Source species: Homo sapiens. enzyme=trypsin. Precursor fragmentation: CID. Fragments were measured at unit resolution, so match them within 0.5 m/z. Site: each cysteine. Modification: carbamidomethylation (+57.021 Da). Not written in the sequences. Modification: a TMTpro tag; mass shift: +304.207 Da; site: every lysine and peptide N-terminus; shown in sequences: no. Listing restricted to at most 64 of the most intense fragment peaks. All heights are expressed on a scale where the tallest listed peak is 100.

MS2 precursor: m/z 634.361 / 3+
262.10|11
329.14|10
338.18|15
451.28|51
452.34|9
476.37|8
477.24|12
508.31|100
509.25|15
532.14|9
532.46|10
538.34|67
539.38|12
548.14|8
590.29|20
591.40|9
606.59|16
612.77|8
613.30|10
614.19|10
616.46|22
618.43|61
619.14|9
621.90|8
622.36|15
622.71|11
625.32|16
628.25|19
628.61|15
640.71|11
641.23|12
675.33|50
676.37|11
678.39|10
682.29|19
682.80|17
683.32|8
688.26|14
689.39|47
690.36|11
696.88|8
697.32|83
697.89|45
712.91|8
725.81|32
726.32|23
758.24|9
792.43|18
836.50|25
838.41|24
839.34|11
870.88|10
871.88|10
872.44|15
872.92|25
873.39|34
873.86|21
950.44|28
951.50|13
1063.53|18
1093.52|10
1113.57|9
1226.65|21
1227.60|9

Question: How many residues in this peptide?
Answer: Length: 11 residues.

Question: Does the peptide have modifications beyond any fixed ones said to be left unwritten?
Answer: No modification to report.

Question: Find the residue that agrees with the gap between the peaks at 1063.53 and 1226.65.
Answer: The difference is 163.12, which corresponds to tyrosine (Y), residue mass 163.06.

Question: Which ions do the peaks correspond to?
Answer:
y1 +K: 451.28
y2 +S: 538.34
y3 +H: 675.33
y3++: 338.18
y4 +Y: 838.41
y5++ +I: 476.37
y9++: 712.91
b2 +GD: 477.24
b3 +I: 590.29
b4 +V: 689.39
b5 +F: 836.50
b6 +N: 950.44
b7 +I: 1063.53
b7++: 532.46
b8 +Y: 1226.65
b9++ +H: 682.29
b10++ +S: 725.81
parent-H2O+++: 628.61
y1 isotope: 452.34
y2 isotope: 539.38
b3 isotope: 591.40
y3 isotope: 676.37
b4 isotope: 690.36
y4 isotope: 839.34
b8 isotope: 1227.60

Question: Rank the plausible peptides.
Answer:
- GDIVFNIYHSK | secure

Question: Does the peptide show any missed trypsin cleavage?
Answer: The peptide contains none.

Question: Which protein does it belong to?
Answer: SEC14-like protein 1 (SEC14L1, Q92503), residues 558 to 568.